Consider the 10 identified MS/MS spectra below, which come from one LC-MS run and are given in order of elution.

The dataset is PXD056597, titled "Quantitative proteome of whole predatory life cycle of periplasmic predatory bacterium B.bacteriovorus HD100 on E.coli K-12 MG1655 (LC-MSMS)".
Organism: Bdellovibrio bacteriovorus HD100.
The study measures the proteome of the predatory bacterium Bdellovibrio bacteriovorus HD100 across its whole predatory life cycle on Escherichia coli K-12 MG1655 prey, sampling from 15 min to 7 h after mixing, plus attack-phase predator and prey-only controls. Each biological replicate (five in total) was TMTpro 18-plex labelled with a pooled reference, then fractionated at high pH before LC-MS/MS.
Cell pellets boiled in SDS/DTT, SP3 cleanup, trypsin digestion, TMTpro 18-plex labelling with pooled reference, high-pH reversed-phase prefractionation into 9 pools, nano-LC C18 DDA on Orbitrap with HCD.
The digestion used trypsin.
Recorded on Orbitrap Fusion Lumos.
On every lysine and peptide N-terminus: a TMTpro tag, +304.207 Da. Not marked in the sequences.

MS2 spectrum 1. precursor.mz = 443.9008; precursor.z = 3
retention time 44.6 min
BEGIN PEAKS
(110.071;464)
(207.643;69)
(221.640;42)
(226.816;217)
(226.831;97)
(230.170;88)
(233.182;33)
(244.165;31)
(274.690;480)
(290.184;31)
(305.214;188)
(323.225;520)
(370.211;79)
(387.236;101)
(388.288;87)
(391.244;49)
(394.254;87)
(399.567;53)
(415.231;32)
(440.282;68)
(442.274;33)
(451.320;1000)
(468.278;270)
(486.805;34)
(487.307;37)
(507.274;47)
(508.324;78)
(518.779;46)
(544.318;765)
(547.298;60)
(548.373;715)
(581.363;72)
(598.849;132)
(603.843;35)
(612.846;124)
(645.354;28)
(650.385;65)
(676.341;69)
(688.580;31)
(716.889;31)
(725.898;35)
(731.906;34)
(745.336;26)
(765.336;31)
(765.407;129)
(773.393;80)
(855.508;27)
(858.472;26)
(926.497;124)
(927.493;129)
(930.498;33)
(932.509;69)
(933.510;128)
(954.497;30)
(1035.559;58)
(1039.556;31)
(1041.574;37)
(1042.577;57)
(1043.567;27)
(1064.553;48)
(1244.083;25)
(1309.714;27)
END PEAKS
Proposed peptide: HDPESWVR
Certainty: fairly confident, 90%
Modifications: only the fixed ones; Error: +0.6 ppm; Species: Bdellovibrio bacteriovorus
Assignments: 110.071 [imm H], 221.640 [b1++], 305.214 [cleaved tag], 442.274 [b1], 547.298 [y4], 676.341 [y5], 773.393 [y6]

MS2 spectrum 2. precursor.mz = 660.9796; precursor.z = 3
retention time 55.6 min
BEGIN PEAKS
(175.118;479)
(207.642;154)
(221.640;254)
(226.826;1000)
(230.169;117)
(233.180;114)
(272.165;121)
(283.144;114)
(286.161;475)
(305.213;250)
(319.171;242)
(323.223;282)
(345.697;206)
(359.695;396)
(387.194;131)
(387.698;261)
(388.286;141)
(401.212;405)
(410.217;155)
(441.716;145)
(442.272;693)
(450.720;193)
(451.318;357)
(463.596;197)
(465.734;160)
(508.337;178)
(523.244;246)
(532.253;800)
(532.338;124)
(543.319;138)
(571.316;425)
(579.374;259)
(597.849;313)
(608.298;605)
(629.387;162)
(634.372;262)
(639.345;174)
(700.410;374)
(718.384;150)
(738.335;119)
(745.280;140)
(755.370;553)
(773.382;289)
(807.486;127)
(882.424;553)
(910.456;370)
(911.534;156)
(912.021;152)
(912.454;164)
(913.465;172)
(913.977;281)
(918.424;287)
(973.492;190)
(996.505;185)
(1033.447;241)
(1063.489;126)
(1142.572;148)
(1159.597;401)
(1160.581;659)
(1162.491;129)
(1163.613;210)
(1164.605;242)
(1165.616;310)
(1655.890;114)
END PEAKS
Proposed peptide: HEFTEDYFSTTGSR
Certainty: confident, 99%
Modifications: only the fixed ones; Error: -0.8 ppm; Species: Bdellovibrio bacteriovorus
Assignments: 175.118 [y1], 221.640 [b1++], 286.161 [b2++], 305.213 [cleaved tag], 319.171 [y3], 359.695 [b3++], 401.212 [b4-H2O++], 410.217 [b4++], 442.272 [b1], 450.720 [y8-H2O++], 465.734 [b5-H2O++], 523.244 [b6-H2O++], 532.253 [b6++], 543.319 [a2], 571.316 [b2], 608.298 [y6], 718.384 [b3], 738.335 [y7-NH3], 755.370 [y7], 918.424 [y8], 1033.447 [y9], 1063.489 [b6], 1162.491 [y10]

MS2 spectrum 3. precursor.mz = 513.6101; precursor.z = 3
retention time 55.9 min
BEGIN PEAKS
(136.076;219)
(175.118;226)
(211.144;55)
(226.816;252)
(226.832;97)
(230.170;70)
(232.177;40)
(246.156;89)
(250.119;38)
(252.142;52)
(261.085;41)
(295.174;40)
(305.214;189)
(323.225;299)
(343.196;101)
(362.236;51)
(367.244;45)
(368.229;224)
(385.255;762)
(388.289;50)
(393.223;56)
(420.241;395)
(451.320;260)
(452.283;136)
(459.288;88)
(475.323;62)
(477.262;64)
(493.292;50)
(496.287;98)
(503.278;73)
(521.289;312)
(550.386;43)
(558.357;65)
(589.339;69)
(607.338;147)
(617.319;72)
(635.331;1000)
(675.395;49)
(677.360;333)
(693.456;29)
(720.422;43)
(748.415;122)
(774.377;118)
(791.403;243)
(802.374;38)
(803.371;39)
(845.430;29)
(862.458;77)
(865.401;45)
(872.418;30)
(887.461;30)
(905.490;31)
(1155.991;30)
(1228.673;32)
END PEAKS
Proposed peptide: DTNLNYEPLR
Certainty: confident, 99%
Modifications: only the fixed ones; Error: +1.5 ppm; Species: Bdellovibrio bacteriovorus
Assignments: 136.076 [imm Y], 175.118 [y1], 211.144 [int(PL)], 305.214 [cleaved tag], 367.244 [y3-H2O], 368.229 [y3-NH3], 385.255 [y3], 420.241 [b1], 493.292 [a2], 496.287 [y4-H2O], 503.278 [b2-H2O], 521.289 [b2], 607.338 [a3], 617.319 [b3-H2O], 635.331 [b3], 677.360 [y5], 720.422 [a4], 748.415 [b4], 774.377 [y6-NH3], 791.403 [y6], 845.430 [b5-NH3], 862.458 [b5], 887.461 [y7-NH3]

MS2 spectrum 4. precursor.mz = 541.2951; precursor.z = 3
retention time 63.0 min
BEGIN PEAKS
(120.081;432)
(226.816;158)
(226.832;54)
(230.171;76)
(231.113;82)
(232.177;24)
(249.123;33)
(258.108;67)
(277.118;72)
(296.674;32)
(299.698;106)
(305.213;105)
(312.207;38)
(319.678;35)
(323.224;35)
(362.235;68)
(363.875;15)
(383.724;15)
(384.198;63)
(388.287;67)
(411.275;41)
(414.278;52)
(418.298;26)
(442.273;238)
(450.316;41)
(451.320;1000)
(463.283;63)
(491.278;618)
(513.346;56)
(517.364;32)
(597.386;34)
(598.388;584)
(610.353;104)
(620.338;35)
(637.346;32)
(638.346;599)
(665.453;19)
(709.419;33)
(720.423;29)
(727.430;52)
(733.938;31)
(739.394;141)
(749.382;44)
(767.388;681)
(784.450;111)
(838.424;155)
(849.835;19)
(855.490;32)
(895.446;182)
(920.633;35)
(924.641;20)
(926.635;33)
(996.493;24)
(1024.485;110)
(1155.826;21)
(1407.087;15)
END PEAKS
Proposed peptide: GEFEAGEFK
Certainty: confident, 99%
Modifications: only the fixed ones; Error: -0.6 ppm; Species: Bdellovibrio bacteriovorus
Assignments: 120.081 [imm F], 249.123 [int(EF-CO)], 258.108 [int(EAG)], 277.118 [int(EF)], 299.698 [y2++], 305.213 [cleaved tag], 362.235 [b1], 383.724 [y4-H2O++], 451.320 [y1], 463.283 [a2], 491.278 [b2], 598.388 [y2], 610.353 [a3], 620.338 [b3-H2O], 638.346 [b3], 709.419 [y3-H2O], 727.430 [y3], 739.394 [a4], 749.382 [b4-H2O], 767.388 [b4], 784.450 [y4], 838.424 [b5], 855.490 [y5], 895.446 [b6], 996.493 [a7], 1024.485 [b7]

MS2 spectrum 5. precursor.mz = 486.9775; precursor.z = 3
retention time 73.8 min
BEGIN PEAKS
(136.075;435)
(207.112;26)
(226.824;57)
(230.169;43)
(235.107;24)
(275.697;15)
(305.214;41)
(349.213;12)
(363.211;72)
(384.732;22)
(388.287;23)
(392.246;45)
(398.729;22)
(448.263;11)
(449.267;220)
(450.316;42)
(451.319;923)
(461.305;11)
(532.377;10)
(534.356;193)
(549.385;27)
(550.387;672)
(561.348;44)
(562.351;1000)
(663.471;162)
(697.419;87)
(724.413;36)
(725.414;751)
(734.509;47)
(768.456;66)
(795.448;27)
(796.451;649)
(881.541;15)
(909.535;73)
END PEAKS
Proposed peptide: SGIYALVK
Certainty: confident, 99%
Modifications: only the fixed ones; Error: +0.3 ppm; Species: Bdellovibrio bacteriovorus
Assignments: 136.075 [imm Y], 207.112 [int(YA-CO)], 235.107 [int(YA)], 275.697 [y2++], 305.214 [cleaved tag], 392.246 [b1], 449.267 [b2], 451.319 [y1], 532.377 [y2-H2O], 534.356 [a3], 550.387 [y2], 562.351 [b3], 663.471 [y3], 697.419 [a4], 725.414 [b4], 734.509 [y4], 768.456 [a5], 796.451 [b5], 881.541 [a6], 909.535 [b6]

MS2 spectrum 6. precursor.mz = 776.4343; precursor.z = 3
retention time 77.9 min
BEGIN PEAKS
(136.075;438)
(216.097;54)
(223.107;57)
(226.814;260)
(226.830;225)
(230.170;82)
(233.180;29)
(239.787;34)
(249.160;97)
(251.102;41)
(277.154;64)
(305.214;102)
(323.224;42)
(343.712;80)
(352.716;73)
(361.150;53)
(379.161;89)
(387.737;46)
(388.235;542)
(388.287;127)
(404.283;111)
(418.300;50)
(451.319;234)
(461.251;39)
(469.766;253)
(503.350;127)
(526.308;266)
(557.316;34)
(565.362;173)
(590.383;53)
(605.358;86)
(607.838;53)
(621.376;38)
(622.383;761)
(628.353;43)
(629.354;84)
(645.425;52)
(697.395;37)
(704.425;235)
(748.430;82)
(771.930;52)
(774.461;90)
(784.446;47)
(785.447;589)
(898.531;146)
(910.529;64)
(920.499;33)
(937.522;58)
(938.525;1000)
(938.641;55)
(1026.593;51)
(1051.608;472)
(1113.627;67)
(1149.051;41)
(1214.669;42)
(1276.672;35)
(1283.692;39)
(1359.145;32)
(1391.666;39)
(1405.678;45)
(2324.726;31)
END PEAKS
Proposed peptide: VVSNAYIYSQLYGNK
Certainty: confident, 99%
Modifications: only the fixed ones; Error: -0.3 ppm; Species: Bdellovibrio bacteriovorus
Assignments: 136.075 [imm Y], 216.097 [int(SQ)], 223.107 [int(YS-CO)], 249.160 [int(YI-CO)], 251.102 [int(YS)], 277.154 [int(YI)], 305.214 [cleaved tag], 361.150 [int(YSQ-H2O)], 379.161 [int(YSQ)], 404.283 [b1], 451.319 [y1], 503.350 [b2], 557.316 [y7++], 565.362 [y2], 590.383 [b3], 605.358 [y3-NH3], 622.383 [y3], 704.425 [b4], 785.447 [y4], 898.531 [y5], 910.529 [a6], 938.525 [b6], 1026.593 [y6], 1051.608 [b7], 1113.627 [y7], 1214.669 [b8], 1283.692 [b9-H2O]

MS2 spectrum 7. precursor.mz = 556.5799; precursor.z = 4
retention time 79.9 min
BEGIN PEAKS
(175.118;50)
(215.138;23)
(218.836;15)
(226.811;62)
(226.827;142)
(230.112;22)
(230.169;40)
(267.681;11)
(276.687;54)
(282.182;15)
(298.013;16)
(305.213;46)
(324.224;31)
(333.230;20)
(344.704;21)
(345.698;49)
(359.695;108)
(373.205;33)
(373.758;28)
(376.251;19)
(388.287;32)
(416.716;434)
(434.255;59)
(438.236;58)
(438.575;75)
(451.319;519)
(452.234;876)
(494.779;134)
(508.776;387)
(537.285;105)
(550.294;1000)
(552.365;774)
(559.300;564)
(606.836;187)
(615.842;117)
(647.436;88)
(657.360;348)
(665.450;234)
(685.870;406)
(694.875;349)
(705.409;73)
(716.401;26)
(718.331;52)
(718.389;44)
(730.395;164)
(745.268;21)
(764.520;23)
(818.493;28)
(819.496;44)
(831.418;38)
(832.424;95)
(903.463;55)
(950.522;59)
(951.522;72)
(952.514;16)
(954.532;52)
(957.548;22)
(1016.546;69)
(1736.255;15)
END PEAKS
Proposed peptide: EFHNALTLTGAVLTK
Certainty: confident, 99%
Modifications: only the fixed ones; Error: -0.7 ppm; Species: Bdellovibrio bacteriovorus
Assignments: 215.138 [int(LT)], 230.112 [int(TGA)], 267.681 [y2-H2O++], 276.687 [y2++], 305.213 [cleaved tag], 324.224 [y3-H2O++], 333.230 [y3++], 359.695 [b3++], 373.205 [int(TLTG)], 373.758 [y4-H2O++], 416.716 [b4++], 434.255 [b1], 451.319 [y1], 452.234 [b5++], 508.776 [b6++], 550.294 [b7-H2O++], 552.365 [y2], 559.300 [b7++], 606.836 [b8-H2O++], 615.842 [b8++], 647.436 [y3-H2O], 657.360 [b9-H2O++], 665.450 [y3], 685.870 [b10-H2O++], 694.875 [b10++], 718.389 [b3], 730.395 [b11++], 764.520 [y4], 832.424 [b4], 903.463 [b5], 1016.546 [b6]

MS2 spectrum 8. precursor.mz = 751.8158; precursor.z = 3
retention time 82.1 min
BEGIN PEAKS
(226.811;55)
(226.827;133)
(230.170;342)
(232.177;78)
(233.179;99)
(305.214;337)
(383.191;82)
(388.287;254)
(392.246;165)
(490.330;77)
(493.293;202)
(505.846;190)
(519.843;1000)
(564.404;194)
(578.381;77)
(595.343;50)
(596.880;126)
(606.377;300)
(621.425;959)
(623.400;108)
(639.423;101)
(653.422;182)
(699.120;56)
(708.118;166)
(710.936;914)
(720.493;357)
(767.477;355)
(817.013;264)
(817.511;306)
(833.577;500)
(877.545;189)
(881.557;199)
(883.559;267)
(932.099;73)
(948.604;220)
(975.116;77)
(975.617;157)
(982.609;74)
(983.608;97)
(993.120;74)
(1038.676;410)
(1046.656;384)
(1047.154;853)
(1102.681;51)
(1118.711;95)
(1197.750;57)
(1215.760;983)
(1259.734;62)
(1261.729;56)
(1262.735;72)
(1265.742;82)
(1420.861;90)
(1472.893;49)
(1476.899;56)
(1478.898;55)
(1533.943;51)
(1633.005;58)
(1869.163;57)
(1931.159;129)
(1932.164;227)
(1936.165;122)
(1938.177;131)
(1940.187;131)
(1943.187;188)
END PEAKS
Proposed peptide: STLKPGLDLVGKI
Certainty: confident, 99%
Modifications: only the fixed ones; Error: -1.5 ppm; Species: Bdellovibrio bacteriovorus
Assignments: 305.214 [cleaved tag], 383.191 [int(PGLD)], 392.246 [b1], 490.330 [int(GK)], 493.293 [b2], 519.843 [b4++], 564.404 [y2], 578.381 [a3], 595.343 [int(PGLDLV)], 596.880 [b6++], 606.377 [b3], 621.425 [y3], 653.422 [b7++], 710.936 [b8++], 720.493 [y4], 767.477 [b9++], 817.013 [b10++], 817.511 [b10++ 13C], 833.577 [y5], 948.604 [y6], 1038.676 [b4], 1118.711 [y8], 1197.750 [y9-H2O], 1215.760 [y9], 1420.861 [b8], 1533.943 [b9], 1633.005 [b10]

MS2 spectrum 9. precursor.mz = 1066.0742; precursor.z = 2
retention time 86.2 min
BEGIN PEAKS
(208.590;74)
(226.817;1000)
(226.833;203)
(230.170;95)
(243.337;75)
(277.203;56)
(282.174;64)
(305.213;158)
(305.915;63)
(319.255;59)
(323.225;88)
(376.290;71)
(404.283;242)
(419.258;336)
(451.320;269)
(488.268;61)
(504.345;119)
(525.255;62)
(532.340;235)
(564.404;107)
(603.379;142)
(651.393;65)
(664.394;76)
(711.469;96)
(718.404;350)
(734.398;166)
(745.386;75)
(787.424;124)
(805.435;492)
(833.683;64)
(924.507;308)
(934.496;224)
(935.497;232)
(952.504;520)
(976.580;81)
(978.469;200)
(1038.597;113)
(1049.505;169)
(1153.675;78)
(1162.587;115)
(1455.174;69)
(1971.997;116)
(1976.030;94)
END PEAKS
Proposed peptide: NLSDEDAIEEFLK
Certainty: confident, 99%
Modifications: only the fixed ones; Error: -0.1 ppm; Species: Bdellovibrio bacteriovorus
Assignments: 305.213 [cleaved tag], 419.258 [b1], 451.320 [y1], 504.345 [a2], 532.340 [b2], 564.404 [y2], 711.469 [y3], 734.398 [b4], 978.469 [b6], 1049.505 [b7], 1153.675 [y7], 1162.587 [b8]

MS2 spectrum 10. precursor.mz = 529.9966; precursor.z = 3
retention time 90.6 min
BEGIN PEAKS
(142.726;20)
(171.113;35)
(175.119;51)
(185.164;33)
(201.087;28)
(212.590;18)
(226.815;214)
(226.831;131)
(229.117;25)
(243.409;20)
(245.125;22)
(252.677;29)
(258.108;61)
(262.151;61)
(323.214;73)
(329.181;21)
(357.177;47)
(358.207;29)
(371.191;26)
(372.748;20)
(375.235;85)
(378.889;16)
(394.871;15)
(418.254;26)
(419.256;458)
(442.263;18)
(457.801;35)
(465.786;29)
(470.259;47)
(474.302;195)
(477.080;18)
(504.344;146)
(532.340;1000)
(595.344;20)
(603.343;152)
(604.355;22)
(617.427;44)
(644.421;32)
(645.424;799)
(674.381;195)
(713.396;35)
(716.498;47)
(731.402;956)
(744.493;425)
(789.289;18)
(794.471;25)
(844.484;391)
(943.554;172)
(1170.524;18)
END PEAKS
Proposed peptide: NILVIGAEVLSR
Certainty: confident, 99%
Modifications: only the fixed ones; Error: -0.0 ppm; Species: Bdellovibrio bacteriovorus
Assignments: 171.113 [int(IG)], 175.119 [y1], 201.087 [int(AE)], 229.117 [int(EV)], 245.125 [y2-NH3], 258.108 [int(GAE)], 262.151 [y2], 329.181 [y6-NH3++], 357.177 [int(GAEV)], 358.207 [y3-NH3], 371.191 [int(IGAE)], 375.235 [y3], 419.256 [b1], 474.302 [y4], 504.344 [a2], 532.340 [b2], 603.343 [y5], 617.427 [a3], 645.424 [b3], 674.381 [y6], 713.396 [y7-H2O], 716.498 [a4], 731.402 [y7], 744.493 [b4], 844.484 [y8], 943.554 [y9]